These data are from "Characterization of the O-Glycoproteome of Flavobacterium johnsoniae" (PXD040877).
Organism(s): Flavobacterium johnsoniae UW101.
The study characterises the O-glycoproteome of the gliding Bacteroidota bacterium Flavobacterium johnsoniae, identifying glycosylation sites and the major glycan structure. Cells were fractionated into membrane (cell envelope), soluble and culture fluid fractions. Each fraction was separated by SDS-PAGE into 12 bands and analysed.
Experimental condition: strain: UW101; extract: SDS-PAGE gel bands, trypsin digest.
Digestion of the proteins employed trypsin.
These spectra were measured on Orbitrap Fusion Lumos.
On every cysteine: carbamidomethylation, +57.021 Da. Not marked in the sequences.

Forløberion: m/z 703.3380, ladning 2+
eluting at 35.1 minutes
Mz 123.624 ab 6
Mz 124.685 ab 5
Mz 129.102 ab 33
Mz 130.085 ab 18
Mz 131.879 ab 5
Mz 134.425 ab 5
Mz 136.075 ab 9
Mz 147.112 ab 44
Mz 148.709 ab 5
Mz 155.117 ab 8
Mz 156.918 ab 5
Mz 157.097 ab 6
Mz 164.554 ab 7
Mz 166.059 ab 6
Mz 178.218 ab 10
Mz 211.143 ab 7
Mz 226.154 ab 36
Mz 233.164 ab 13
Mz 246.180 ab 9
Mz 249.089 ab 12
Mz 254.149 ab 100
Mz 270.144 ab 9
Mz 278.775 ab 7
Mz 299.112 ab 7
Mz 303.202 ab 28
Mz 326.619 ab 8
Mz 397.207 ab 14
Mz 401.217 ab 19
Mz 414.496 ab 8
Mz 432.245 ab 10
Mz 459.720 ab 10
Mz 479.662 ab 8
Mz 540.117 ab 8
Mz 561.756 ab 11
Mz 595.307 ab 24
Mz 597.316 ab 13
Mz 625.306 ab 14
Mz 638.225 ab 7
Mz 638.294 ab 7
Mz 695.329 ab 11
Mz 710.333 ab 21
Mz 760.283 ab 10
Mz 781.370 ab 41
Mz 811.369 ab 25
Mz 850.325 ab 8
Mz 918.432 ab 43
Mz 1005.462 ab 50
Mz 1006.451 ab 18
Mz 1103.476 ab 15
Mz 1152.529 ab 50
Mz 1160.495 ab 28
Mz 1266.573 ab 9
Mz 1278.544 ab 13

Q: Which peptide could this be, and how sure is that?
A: [Delta:H(2)C(2)]-INFSHADYEGVK [85%]

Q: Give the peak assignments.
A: 147.112 y1, 246.180 y2, 303.202 y3, 432.245 y4, 595.307 y5, 710.333 y6, 781.370 y7, 918.432 y8, 459.720 y8(2+), 1005.462 y9, 1152.529 y10, 1266.573 y11, 254.149 b2, 401.217 b3, 625.306 b5, 811.369 b7, 1103.476 b9, 1160.495 b10, 129.102 y1-H2O, 130.085 y1-NH3, 226.154 a2, 597.316 a5, 157.097 internal-GV, 136.075 Imm-Y